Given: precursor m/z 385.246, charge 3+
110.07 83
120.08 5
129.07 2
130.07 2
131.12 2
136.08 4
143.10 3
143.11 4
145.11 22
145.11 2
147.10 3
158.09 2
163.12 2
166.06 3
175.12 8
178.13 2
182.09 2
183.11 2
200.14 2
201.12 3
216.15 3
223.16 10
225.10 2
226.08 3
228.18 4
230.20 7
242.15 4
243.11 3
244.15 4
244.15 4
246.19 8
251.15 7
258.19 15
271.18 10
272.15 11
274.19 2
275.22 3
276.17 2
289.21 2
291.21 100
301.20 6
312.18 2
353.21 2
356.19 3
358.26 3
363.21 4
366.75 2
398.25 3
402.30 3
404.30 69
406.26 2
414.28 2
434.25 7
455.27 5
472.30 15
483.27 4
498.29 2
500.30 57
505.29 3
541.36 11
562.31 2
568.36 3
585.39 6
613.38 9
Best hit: (itraq4)-LQNIHLK(itraq4) - more likely than not, 80%
Assigned peaks:
ion	m/z
y1+	291.21
y2+	404.30
y3+	541.36
y3++	271.18
b1+	258.19
b3+	500.30
b4+	613.38
y1-NH3+	274.19
b3-NH3+	483.27
a1+	230.20
a2+	358.26
a3+	472.30
a4+	585.39
internal IH-CO	223.16
internal QN	243.11
internal IH	251.15
internal QNI	356.19
Imm-H	110.07
intact tag	145.11

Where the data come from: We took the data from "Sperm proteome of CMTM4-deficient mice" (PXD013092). The sample originates from Mus musculus. The sample: material: sperm; itraq mix: Cmtm4 knockout and wild type. Cleavage enzyme: trypsin. For these measurements the instrument was Q Exactive.